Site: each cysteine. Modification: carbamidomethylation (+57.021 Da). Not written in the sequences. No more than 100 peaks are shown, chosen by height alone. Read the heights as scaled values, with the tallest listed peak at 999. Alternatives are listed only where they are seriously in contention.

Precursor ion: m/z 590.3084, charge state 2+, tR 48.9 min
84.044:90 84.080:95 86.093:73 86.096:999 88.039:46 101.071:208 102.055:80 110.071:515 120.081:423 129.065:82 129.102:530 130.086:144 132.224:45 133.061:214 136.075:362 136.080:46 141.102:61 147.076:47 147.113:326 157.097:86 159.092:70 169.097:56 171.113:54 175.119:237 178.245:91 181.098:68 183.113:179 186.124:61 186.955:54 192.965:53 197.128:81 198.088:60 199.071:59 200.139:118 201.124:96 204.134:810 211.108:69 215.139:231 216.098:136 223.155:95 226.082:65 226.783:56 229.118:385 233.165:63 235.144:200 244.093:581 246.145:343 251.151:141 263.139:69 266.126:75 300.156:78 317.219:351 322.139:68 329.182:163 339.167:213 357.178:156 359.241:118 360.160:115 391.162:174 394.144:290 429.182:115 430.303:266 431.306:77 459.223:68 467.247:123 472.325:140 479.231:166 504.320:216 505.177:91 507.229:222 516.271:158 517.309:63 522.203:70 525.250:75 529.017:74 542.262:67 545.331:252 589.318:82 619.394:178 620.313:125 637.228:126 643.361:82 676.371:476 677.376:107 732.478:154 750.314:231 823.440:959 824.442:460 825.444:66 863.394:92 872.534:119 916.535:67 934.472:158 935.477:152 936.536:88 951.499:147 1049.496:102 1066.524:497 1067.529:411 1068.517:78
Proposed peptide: LDQFMDLIGK (0.99)
Chemical formula: C53H86N12O16S
Precursor mass error: +1.4 ppm
Explained intensity: 63%
Bonds covered: 9 of 9
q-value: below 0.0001
Annotation: Imm-Q-NH3 84.044, Imm-K-NH3 84.080, Imm-L/I 86.096, Imm-D 88.039, Imm-Q 101.071, Imm-F 120.081, y_1-H2O 129.102, y_1-NH3 130.086, y_1 147.113, internal IG 171.113, y_2-H2O 186.124, a_2 201.124, y_2 204.134, b_2-H2O 211.108, internal DQ-CO 216.098, b_2 229.118, internal DQ 244.093, y_3 317.219, a_3 329.182, b_3-H2O 339.167, b_3 357.178, internal MDL 360.160, internal DQF 391.162, internal FMD 394.144, y_4 430.303, y_4 13C 431.306, y_8-H2O++ 467.247, internal FMDL 507.229, internal DQFM 522.203, y_9-NH3++ 525.250, y_5 545.331, y_6 676.371, y_6 13C 677.376, b_6 750.314, y_7 823.440, y_7 13C 824.442, y_7 13C2 825.444, b_7 863.394, y_8-NH3 934.472, y_8-NH3 13C 935.477, y_8 951.499, y_9-NH3 1049.496, y_9 1066.524, y_9 13C 1067.529
Another precursor seems to contribute: ELGM[+15.9949]LFILAR (2+), giving y_1 175.119, b_3 300.156, y_3 359.241, y_4 472.325, y_5 619.394, y_6 732.478, y_8 936.536

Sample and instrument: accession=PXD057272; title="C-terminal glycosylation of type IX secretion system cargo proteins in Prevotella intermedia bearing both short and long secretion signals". Sampled organism(s): Prevotella intermedia ATCC 25611 = DSM 20706. Experimental condition: strain: ATCC 25611; medium: brain-heart infusion and tryptic soy broth with hemin, vitamin K and cysteine; time: 24 h growth. Digested with trypsin. Instrument = Orbitrap Fusion Lumos.